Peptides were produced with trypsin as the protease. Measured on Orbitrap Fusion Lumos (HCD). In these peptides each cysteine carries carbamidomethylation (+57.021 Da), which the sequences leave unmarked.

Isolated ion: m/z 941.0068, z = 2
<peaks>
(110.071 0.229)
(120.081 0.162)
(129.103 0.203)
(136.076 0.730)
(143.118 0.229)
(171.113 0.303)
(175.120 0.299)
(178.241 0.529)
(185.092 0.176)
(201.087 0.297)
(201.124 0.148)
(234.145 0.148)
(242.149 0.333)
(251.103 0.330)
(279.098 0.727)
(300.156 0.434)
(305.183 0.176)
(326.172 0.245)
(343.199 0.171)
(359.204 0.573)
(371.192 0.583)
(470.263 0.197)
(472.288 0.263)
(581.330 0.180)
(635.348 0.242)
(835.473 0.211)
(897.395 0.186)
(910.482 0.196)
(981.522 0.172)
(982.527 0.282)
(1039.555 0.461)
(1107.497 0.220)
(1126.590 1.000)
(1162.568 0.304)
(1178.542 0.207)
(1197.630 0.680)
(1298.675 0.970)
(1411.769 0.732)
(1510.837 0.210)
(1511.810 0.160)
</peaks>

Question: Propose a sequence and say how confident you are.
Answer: AVAEVLTASGFTVYLPSR (99%)

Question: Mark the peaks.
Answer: 1126.590 y10, 1298.675 y12, 1411.769 y13, 136.076 immonium Y, 1197.630 y11, 371.192 b4, 359.204 y3, 1039.555 y9, 300.156 internal VAE, 242.149 b3, 171.113 b2, 175.120 y1, 201.087 internal AE, 982.527 y8, 472.288 y4, 635.348 y5, 143.118 a2, 835.473 y7, 1510.837 y14, 470.263 b5, 185.092 internal PS, 343.199 a4, 120.081 immonium F, 201.124 internal TV

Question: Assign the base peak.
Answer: The peak at m/z 1126.590 is the ion y10, which here means the last 10 residues (SGFTVYLPSR), charge 1+.